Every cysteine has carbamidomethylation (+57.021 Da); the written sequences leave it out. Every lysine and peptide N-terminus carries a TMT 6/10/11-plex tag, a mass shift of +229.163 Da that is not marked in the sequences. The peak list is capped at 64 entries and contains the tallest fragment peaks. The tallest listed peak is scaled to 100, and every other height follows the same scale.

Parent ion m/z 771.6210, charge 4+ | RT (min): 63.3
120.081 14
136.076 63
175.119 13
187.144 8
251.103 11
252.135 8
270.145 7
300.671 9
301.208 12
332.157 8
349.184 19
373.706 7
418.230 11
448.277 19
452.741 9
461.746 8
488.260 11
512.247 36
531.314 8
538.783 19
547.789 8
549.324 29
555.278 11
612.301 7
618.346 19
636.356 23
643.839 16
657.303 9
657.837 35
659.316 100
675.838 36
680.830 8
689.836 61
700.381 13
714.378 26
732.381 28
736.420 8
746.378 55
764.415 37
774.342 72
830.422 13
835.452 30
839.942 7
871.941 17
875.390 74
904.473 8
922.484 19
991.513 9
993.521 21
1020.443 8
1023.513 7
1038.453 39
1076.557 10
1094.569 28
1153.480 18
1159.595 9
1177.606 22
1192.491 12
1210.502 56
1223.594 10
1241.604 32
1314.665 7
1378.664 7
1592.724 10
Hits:
  AFTSQASATM[+15.9949]HLPATIGDYTDFYSSR	0.99
PTMs: oxidation on M10 | Elemental formula: C133[13C]4H204N33[15N]O45S | Calculated mass: 3082.4545 Da | Precursor error: +0.1 ppm | Share of listed intensity explained: 79% | Backbone bonds with an ion: 22 of 25 | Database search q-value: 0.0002 | From protein: Fumarylacetoacetase (Fah, P35505) | Residues: 106-131 | Species: Mus musculus | Order taken from the database: P13-A14, T15-I16
What each peak is: 175.119 y1, 349.184 y3, 512.247 y4, 659.316 y5, 774.342 y6, 875.390 y7, 1038.453 y8, 1153.480 y9, 1210.502 y10, 1592.724 y14, 301.208 b1, 448.277 b2, 549.324 b3, 636.356 b4, 764.415 b5, 835.452 b6, 922.484 b7, 993.521 b8, 1094.569 b9, 1241.604 b10, 1378.664 b11, 689.836 b11^2, 746.378 b12^2, 830.422 b14^2, 1023.513 b18^2, 332.157 y3-NH3, 1020.443 y8-H2O, 1192.491 y10-H2O, 531.314 b3-H2O, 618.346 b4-H2O, 904.473 b7-H2O, 1076.557 b9-H2O, 1177.606 b10-CH4SO, 1223.594 b10-H2O, 1314.665 b11-CH4SO, 680.830 b11-H2O^2, 871.941 b15-H2O^2, 736.420 a5, 251.103 int. YS, 252.135 int. PAT-H2O, 270.145 int. PAT, 555.278 int. PATIGD, 120.081 F immonium, 136.076 Y immonium

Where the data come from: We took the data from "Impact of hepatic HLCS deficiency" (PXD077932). Biological source: Mus musculus. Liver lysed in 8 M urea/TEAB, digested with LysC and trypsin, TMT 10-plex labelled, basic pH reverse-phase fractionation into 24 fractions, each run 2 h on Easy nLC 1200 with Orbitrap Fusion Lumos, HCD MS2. Experimental condition: run type: fraction series; material: liver; genotype: Hlcs floxed; time: 24 h fasted; tmt mix: eGFP-injected control and iCre-injected Hlcs liver knockout; fraction: 5. Proteins were cut into peptides with trypsin. Fragment spectra were generated by HCD and measured on Orbitrap Fusion Lumos.